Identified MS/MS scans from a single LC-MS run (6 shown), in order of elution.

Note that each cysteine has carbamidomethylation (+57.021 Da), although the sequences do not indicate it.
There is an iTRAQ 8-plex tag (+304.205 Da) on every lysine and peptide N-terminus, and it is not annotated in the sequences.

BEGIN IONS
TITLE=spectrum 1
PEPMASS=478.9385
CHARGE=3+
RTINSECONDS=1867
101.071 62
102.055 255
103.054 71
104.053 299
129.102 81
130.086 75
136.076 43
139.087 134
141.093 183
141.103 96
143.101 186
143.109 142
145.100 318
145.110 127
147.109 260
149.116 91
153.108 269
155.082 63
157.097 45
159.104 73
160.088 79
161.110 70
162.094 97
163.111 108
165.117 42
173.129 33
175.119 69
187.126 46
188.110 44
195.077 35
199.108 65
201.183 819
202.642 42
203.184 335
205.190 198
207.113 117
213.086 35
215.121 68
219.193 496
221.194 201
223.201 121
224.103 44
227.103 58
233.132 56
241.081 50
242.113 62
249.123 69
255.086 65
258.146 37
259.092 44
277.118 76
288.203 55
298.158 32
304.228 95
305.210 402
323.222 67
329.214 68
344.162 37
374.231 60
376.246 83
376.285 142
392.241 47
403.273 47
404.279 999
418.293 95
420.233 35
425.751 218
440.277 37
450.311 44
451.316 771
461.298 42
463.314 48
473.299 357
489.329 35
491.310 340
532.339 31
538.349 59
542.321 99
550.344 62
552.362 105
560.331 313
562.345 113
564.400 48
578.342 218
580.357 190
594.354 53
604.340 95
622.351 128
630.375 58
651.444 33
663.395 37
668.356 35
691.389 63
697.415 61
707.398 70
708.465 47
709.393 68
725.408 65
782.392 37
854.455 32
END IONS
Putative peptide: VSSFEEK as its M+1 isotope 99%
Protein: Malate dehydrogenase, mitochondrial (MDH2, P40926)
Neutral mass: 1433.794 Da (M+1 peak)
Peak annotations: 451.316 is y1 | 580.357 is y2 | 709.393 is y3 | 404.279 is b1 | 491.310 is b2 | 578.342 is b3 | 725.408 is b4 | 854.455 is b5 | 562.345 is y2-H2O | 691.389 is y3-H2O | 473.299 is b2-H2O | 560.331 is b3-H2O | 707.398 is b4-H2O | 376.285 is a1 | 463.314 is a2 | 550.344 is a3 | 697.415 is a4 | 102.055 is imm. E | 305.210 is intact tag

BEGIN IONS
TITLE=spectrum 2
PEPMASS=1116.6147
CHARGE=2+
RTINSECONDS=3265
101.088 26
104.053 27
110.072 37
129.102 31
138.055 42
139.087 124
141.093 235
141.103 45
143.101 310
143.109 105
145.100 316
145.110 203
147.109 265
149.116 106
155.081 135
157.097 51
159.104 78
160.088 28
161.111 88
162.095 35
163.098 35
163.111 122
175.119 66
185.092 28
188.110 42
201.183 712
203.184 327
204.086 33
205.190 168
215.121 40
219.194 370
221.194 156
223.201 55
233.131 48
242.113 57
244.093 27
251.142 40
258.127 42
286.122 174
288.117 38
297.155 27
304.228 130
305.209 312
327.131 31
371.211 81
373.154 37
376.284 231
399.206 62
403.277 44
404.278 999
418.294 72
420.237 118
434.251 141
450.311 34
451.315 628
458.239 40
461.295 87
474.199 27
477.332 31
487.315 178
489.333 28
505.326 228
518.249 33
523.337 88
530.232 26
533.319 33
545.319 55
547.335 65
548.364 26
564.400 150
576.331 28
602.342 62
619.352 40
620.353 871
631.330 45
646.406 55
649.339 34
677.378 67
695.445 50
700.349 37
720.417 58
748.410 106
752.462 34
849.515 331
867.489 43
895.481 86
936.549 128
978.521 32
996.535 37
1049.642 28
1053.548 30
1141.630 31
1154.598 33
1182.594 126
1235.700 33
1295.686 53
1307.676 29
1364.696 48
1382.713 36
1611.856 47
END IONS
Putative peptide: VTN[Deamidated]GAFTGEISPGMIK as its M+1 isotope 90%
Protein: Triosephosphate isomerase (TPI1, P60174)
Neutral mass: 2231.215 Da (M+1 peak)
Peak annotations: 451.315 is y1 | 564.400 is y2 | 695.445 is y3 | 752.462 is y4 | 849.515 is y5 | 936.549 is y6 | 1049.642 is y7 | 1235.700 is y9 | 1611.856 is y13 | 404.278 is b1 | 505.326 is b2 | 620.353 is b3 | 677.378 is b4 | 748.410 is b5 | 895.481 is b6 | 996.535 is b7 | 1053.548 is b8 | 1182.594 is b9 | 1295.686 is b10 | 1382.713 is b11 | 487.315 is b2-H2O | 602.342 is b3-H2O | 978.521 is b7-H2O | 1364.696 is b11-H2O | 376.284 is a1 | 477.332 is a2 | 720.417 is a5 | 867.489 is a6 | 1154.598 is a9 | 155.081 is internal PG | 157.097 is internal SP-CO | 185.092 is internal SP | 242.113 is internal SPG | 244.093 is internal N[Deamidated]GA | 286.122 is internal PGM | 288.117 is internal TGE | 373.154 is internal SPGM | 399.206 is internal PGMI | 104.053 is imm. M | 305.209 is intact tag

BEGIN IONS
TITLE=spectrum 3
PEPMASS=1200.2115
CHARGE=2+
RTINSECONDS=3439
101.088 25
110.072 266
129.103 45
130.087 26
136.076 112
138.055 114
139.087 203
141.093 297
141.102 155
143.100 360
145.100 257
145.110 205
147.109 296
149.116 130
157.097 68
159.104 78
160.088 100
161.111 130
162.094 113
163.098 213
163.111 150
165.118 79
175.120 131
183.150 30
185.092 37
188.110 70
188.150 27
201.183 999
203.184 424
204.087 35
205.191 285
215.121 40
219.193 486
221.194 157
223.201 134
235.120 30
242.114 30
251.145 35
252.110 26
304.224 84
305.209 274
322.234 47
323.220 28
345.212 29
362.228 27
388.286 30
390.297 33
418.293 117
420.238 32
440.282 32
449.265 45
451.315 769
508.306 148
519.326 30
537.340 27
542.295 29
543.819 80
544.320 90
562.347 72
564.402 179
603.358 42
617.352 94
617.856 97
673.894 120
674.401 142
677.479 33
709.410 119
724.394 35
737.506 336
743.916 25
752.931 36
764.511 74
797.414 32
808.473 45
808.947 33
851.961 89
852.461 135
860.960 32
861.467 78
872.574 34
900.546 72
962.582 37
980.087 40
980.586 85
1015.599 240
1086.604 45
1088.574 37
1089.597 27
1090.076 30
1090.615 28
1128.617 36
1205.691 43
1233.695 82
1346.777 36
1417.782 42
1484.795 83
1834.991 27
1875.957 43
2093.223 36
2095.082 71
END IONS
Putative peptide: KYDAFLASESLIK as its M+2 isotope 99%
Protein: Large ribosomal subunit protein uL1 (RPL10A, P62906)
Neutral mass: 2398.408 Da (M+2 peak)
Peak annotations: 451.315 is y1 | 564.402 is y2 | 677.479 is y3 | 764.511 is y4 | 980.586 is y6 | 737.506 is b1 | 1015.599 is b3 | 1233.695 is b5 | 1346.777 is b6 | 673.894 is b6^2+ | 709.410 is b7^2+ | 752.931 is b8^2+ | 860.960 is b10^2+ | 962.582 is y6-H2O | 743.916 is b8-H2O^2+ | 808.947 is b9-NH3^2+ | 851.961 is b10-H2O^2+ | 852.461 is b10-NH3^2+ | 872.574 is a2 | 136.076 is imm. Y | 305.209 is intact tag | 674.401 is b6^2+ iso1 | 861.467 is b10^2+ iso1

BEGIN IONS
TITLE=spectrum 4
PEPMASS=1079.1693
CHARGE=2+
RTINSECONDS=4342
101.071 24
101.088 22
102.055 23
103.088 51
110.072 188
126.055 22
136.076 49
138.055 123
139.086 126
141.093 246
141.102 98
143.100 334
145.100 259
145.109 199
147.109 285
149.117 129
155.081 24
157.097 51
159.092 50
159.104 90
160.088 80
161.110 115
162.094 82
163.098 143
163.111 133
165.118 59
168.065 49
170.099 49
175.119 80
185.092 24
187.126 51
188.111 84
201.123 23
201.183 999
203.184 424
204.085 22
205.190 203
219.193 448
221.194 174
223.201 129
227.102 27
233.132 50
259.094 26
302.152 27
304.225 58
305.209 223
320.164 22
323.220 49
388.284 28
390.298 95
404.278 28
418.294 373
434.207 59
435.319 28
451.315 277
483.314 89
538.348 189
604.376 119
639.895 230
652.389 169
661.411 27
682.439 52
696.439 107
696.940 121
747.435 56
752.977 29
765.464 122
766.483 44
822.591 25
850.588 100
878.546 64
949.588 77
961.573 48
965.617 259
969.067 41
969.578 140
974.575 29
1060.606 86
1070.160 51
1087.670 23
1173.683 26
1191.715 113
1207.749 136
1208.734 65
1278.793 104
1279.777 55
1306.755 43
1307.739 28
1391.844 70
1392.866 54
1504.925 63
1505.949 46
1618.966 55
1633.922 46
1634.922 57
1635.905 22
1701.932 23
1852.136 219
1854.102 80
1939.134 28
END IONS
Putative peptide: LKDLEALLNSK as its M+1 isotope 99%
Protein: Prelamin-A/C (LMNA, P02545)
Neutral mass: 2156.324 Da (M+1 peak)
Peak annotations: 451.315 is y1 | 538.348 is y2 | 652.389 is y3 | 765.464 is y4 | 878.546 is y5 | 949.588 is y6 | 1191.715 is y8 | 1306.755 is y9 | 418.294 is b1 | 850.588 is b2 | 965.617 is b3 | 1207.749 is b5 | 604.376 is b5^2+ | 1278.793 is b6 | 639.895 is b6^2+ | 1391.844 is b7 | 696.439 is b7^2+ | 1504.925 is b8 | 752.977 is b8^2+ | 1618.966 is b9 | 1060.606 is y7-H2O | 390.298 is a1 | 822.591 is a2 | 1070.160 is prec-NH3^2+ | 661.411 is internal KDL | 102.055 is imm. E | 305.209 is intact tag | 696.940 is b7^2+ iso1

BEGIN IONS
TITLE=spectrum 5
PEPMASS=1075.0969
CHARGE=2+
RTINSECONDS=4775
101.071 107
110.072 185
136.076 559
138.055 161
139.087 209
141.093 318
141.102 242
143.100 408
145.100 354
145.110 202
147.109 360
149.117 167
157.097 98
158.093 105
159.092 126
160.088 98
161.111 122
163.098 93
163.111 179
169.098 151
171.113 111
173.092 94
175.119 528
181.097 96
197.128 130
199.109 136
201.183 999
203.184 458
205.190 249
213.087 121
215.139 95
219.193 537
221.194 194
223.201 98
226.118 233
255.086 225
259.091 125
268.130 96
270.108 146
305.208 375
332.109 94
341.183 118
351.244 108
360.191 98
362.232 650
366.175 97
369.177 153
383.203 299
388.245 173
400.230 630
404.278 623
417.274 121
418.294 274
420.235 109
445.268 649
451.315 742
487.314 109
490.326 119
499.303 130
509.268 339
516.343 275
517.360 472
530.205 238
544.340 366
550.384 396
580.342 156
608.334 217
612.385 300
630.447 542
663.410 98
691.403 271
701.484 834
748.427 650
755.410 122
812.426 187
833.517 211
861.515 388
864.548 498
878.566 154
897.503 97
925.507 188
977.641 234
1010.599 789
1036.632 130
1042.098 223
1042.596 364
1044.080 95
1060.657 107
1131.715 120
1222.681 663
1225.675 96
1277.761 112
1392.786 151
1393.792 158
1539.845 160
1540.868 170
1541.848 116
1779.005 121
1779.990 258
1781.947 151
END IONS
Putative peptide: GM[Oxidation]VFGIPDGVLELVPQR as its M+2 isotope 99%
Protein: Basement membrane-specific heparan sulfate proteoglycan core protein (HSPG2, P98160)
Neutral mass: 2148.179 Da (M+2 peak)
Peak annotations: 175.119 is y1 | 400.230 is y3 | 499.303 is y4 | 612.385 is y5 | 1010.599 is y9 | 1222.681 is y11 | 1392.786 is y13 | 1539.845 is y14 | 362.232 is b1 | 509.268 is b2 | 608.334 is b3 | 755.410 is b4 | 812.426 is b5 | 925.507 is b6 | 158.093 is y1-NH3 | 383.203 is y3-NH3 | 445.268 is b2-CH4SO | 544.340 is b3-CH4SO | 691.403 is b4-CH4SO | 748.427 is b5-CH4SO | 861.515 is b6-CH4SO | 580.342 is a3 | 1042.098 is prec-CH4SO^2+ | 270.108 is internal PDG | 369.177 is internal PDGV | 101.071 is imm. Q | 1042.596 is prec-CH4SO^2+ iso1 | 1393.792 is y13 iso1

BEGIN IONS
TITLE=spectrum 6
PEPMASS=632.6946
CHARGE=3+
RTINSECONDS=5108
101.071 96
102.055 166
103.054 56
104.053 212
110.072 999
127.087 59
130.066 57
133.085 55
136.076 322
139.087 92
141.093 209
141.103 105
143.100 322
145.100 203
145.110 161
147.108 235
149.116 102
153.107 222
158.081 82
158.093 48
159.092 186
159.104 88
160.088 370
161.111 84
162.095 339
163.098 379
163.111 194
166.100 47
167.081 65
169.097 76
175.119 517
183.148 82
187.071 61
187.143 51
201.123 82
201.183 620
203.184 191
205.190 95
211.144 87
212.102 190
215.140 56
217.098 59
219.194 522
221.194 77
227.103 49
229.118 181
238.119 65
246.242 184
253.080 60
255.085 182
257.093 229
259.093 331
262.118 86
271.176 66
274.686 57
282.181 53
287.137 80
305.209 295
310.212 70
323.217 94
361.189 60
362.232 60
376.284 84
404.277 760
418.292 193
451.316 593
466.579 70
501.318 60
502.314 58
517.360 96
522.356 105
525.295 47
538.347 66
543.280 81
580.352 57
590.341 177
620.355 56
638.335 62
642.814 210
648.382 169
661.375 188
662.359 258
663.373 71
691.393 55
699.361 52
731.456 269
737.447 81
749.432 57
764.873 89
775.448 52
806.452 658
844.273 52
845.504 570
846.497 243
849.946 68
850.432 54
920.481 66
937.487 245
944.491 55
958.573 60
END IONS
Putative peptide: VLDVNLMGTFNVIR as its M+1 isotope 99%
Protein: 3-hydroxyacyl-CoA dehydrogenase type-2 (HSD17B10, Q99714)
Neutral mass: 1895.062 Da (M+1 peak)
Peak annotations: 175.119 is y1 | 501.318 is y4 | 648.382 is y5 | 749.432 is y6 | 806.452 is y7 | 937.487 is y8 | 404.277 is b1 | 517.360 is b2 | 731.456 is b4 | 845.504 is b5 | 958.573 is b6 | 158.093 is y1-NH3 | 271.176 is y2-NH3 | 920.481 is y8-NH3 | 376.284 is a1 | 361.189 is internal FNV | 104.053 is imm. M

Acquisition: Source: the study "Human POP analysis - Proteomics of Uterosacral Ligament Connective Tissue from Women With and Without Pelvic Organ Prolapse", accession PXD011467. Sample origin: Homo sapiens. Tissue ground in liquid nitrogen, extracted in SDS/DTT/Tris buffer at 95 °C with sonication, tryptic digestion, iTRAQ labelling, LC-MS/MS on a Q Exactive. Experimental condition: material: uterosacral ligament connective tissue. Enzyme used for proteolysis: trypsin. Acquisition instrument: Q Exactive.